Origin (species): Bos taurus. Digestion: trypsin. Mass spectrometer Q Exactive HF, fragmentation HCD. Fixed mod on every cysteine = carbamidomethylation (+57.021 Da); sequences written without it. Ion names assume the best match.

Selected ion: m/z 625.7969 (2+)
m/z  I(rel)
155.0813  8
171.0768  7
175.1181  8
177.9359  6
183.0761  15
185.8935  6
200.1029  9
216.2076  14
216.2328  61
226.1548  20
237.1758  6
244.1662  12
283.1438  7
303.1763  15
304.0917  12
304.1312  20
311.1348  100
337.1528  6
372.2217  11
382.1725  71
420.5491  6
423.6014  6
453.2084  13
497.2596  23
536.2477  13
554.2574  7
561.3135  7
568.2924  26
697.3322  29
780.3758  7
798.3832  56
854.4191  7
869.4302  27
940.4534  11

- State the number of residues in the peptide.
  Peptide length = 12 residues.

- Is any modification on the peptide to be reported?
  Yes, namely cyclisation to pyroglutamate on the N-terminus.

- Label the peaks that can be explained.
  155.0813 (a2), 175.1181 (y1), 183.0761 (b2), 200.1029 (internal-AQ), 283.1438 (a3), 303.1763 (y2), 311.1348 (b3), 382.1725 (b4), 453.2084 (b5), 497.2596 (y4), 536.2477 (b6-H2O), 554.2574 (b6), 568.2924 (y5), 697.3322 (y6), 780.3758 (y7-H2O), 798.3832 (y7), 869.4302 (y8), 940.4534 (y9)

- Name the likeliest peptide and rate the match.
  (pyro)-QAQAATEAGHQR
Certainty: secure

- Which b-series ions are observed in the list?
  b2, b3, b4, b5 and b6.

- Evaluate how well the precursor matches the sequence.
  A theoretical m/z of 625.7973 puts the error at -0.6 ppm.

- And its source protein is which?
  Neurensin 1 (NRSN1, Q0VD08), residues 12 to 23.